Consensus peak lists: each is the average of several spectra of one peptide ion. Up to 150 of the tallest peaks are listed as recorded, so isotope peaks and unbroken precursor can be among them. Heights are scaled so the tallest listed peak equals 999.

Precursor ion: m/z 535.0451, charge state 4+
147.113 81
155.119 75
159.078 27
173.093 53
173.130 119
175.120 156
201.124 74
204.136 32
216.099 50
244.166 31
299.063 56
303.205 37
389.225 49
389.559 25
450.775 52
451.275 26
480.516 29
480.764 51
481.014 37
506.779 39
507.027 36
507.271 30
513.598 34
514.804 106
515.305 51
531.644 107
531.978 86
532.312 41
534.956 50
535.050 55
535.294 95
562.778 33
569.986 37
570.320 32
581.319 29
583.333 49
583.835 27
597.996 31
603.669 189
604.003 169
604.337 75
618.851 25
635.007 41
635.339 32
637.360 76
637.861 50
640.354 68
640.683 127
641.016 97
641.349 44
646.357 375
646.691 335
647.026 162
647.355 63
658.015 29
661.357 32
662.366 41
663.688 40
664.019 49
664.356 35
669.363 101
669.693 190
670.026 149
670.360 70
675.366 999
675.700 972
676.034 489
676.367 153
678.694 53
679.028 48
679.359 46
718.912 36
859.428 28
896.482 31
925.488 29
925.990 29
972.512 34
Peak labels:
* 175.120 = y1+ +R
* 450.775 = y7++
* 514.804 = y8++ +Q
* 583.333 = y9++ +H
* 389.225 = y9+++
* 618.851 = y10++ +A
* 662.366 = y11++ +S
* 718.912 = y12++ +L
* 531.644 = y13+++ +R
* 569.986 = y14+++ +D
* 603.669 = y15+++ +T
* 646.357 = y16+++ +Q
* 675.366 = y17+++ +S
* 506.779 = y17++++
* 201.124 = b2+ +LS
* 972.512 = b9+
* 896.482 = y15-NH3++
* 173.130 = a2+
* 535.050 = p++++
* 159.078 = int(SA)
* 216.099 = int(SQ)
* 389.559 = y9+++ isotope
* 451.275 = y7++ isotope
* 507.027 = y17++++ isotope
* 507.271 = y17++++ 2nd isotope
* 515.305 = y8++ isotope
* 531.978 = y13+++ isotope
* 532.312 = y13+++ 2nd isotope
* 535.294 = p++++ isotope
* 570.320 = y14+++ isotope
* 583.835 = y9++ isotope
* 604.003 = y15+++ isotope
* 604.337 = y15+++ 2nd isotope
* 646.691 = y16+++ isotope
* 647.026 = y16+++ 2nd isotope
* 647.355 = y16+++ 3rd isotope
* 675.700 = y17+++ isotope
* 676.034 = y17+++ 2nd isotope
* 676.367 = y17+++ 3rd isotope
Proposed peptide: LSQTDRLSAHQVQQTLRR, 0.99
Mods: none
Elemental formula: C88H153N33O29
Monoisotopic mass: 2136.1512 Da
Share of listed intensity explained: 72%
Taxon: Escherichia coli

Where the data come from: The sample under study is from Escherichia coli. Acquired with HCD fragmentation.